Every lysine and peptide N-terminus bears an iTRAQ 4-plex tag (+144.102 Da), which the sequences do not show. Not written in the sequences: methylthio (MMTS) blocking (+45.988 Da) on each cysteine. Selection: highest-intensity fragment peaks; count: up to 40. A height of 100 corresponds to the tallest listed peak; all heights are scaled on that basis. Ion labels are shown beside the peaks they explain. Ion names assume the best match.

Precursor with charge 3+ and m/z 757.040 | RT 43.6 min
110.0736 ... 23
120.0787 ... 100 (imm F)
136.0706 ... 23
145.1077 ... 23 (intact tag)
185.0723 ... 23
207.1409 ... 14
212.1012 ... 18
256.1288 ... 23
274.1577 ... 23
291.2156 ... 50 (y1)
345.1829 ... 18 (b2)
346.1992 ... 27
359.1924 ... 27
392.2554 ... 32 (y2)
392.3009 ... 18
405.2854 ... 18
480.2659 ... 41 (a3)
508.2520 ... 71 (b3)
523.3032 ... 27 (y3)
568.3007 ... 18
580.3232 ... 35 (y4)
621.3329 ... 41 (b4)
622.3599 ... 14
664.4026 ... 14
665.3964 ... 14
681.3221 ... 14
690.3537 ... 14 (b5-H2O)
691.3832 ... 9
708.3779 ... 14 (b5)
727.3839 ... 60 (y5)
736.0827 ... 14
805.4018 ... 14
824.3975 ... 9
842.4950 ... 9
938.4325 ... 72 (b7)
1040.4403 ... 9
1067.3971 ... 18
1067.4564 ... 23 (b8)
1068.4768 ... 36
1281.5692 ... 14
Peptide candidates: {"EAYLSDDEFQTVFGMTK": "99%"}
Modified residues: only the fixed ones
Molecular formula: C96[13C]6H153N21[15N]2O33S
Monoisotopic mass: 2268.0864 Da
Explained intensity: 58%
Cleavages seen: 11 of 16
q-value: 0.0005
Species: Corchorus olitorius
Observed mass: 2268.098 Da
Stretches of unproven order: E1-A2, F9-V12

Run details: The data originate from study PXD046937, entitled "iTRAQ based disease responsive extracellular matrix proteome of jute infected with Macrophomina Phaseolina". Organism of origin: Corchorus olitorius. ECM proteins extracted with CaCl2 buffer from seedlings, acetone washed, trypsin digested, iTRAQ 4-plex labelled, pooled, SCX fractionated into 8 fractions, nanoLC-MS/MS on TripleTOF 6600 in IDA mode. The sample: run type: fraction series; material: seedling extracellular matrix; extract: CaCl2-extracted cell wall proteins; itraq mix: uninfected control (114), Macrophomina phaseolina infected 24 h (115), 48 h (116), 96 h (117); fraction: SCX fraction 3. The enzyme used for digestion was trypsin. Spectra from TripleTOF 6600.